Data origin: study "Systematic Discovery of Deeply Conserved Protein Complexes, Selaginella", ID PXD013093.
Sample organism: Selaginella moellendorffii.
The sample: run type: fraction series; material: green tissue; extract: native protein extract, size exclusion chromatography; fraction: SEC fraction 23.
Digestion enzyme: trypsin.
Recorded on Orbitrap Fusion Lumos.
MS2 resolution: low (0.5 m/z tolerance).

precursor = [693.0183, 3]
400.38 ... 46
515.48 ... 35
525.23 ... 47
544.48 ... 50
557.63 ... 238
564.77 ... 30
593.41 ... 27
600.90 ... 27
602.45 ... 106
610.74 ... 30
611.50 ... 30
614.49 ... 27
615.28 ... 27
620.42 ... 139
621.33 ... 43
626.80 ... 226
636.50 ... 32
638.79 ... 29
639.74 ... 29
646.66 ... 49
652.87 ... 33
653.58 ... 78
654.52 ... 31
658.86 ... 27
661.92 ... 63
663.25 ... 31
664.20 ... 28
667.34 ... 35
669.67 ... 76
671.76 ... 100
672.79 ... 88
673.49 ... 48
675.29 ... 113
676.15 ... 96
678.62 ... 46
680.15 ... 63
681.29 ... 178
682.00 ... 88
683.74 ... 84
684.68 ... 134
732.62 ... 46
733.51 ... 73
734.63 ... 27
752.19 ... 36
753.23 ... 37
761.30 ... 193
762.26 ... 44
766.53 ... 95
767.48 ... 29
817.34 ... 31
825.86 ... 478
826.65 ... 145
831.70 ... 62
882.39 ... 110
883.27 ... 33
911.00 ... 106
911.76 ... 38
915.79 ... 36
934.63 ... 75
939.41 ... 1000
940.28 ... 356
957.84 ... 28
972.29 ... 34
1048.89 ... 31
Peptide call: AEGGLEQTYVMVKPDGVQR, probability 0.99
Formula: C89H145N25O30S | Precursor mass error: +1.0 ppm | Share of listed intensity explained: 32% | Bonds covered: 5 of 18 | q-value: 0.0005 | Taxon: Selaginella moellendorffii | Residues the ladder does not order: A1-E2, Q7-Y9, V10-R19
Peak identities: 939.41 = y17^2+, 825.86 = y14^2+, 761.30 = y13^2+, 882.39 = y15^2+, 667.34 = b7-H2O, 564.77 = y10^2+